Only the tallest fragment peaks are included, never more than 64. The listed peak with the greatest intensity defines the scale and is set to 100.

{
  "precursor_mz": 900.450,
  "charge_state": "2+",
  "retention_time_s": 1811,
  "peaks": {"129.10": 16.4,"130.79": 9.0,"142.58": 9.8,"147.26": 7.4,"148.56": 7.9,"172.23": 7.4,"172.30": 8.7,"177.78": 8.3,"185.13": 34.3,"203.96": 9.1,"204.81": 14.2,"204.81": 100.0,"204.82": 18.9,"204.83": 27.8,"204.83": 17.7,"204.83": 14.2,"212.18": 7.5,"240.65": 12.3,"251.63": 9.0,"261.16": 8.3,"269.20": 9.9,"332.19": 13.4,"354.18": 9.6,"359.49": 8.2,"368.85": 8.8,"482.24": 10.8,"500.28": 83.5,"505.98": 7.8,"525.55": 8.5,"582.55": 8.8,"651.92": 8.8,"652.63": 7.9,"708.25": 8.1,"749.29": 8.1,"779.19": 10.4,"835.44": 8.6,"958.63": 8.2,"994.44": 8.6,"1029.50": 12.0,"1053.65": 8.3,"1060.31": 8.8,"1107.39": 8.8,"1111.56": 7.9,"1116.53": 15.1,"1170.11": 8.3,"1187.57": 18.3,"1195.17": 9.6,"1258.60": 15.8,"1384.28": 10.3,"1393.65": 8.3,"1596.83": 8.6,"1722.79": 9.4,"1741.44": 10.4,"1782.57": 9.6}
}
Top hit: LAAGTGAAASSNAEQPAANK, 0.90
Mods: none | Chemical formula: C73H122N24O29 | Calculated monoisotopic mass: 1798.8810 Da | Share of listed intensity explained: 30% | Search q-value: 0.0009
Marked peaks: 261.16 y_2; 332.19 y_3; 500.28 y_5; 1029.50 y_10; 1116.53 y_11; 1187.57 y_12; 1258.60 y_13; 185.13 b_2; 129.10 y_1-H2O; 354.18 int PAAN

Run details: The enzyme used for digestion was trypsin. The mass spectrometer was Q Exactive.